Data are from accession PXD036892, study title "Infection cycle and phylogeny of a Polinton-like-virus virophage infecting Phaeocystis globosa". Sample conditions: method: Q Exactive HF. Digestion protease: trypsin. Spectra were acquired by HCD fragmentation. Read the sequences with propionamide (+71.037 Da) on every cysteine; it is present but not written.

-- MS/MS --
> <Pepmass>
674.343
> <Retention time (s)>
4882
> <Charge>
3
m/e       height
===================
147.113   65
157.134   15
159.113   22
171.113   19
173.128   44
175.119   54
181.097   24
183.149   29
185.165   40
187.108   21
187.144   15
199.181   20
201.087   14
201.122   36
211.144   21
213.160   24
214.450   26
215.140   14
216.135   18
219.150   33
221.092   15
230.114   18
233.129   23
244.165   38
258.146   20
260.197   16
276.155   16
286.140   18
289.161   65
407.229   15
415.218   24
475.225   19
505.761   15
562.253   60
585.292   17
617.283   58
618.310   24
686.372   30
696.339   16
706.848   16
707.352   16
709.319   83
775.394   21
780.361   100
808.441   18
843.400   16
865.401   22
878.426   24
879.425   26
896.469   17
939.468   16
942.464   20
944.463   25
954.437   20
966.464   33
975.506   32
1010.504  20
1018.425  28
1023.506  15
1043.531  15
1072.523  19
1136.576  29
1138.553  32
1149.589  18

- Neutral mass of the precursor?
  Taking the proton mass 1.00728 off the m/z and then multiplying by 3 gives 2020.007 Da.

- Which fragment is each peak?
  y1	175.119
a2	219.150
internal-SVA	258.146
y2	289.161
internal-DVLS	415.218
y4	475.225
y5	562.253
y6	709.319
y7	780.361
b7	843.400
y8	879.425
b8	942.464
y9	966.464

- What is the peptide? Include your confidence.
  FVSHEKDVLSVAFSADNR (high)

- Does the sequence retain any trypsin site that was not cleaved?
  1, namely after K6.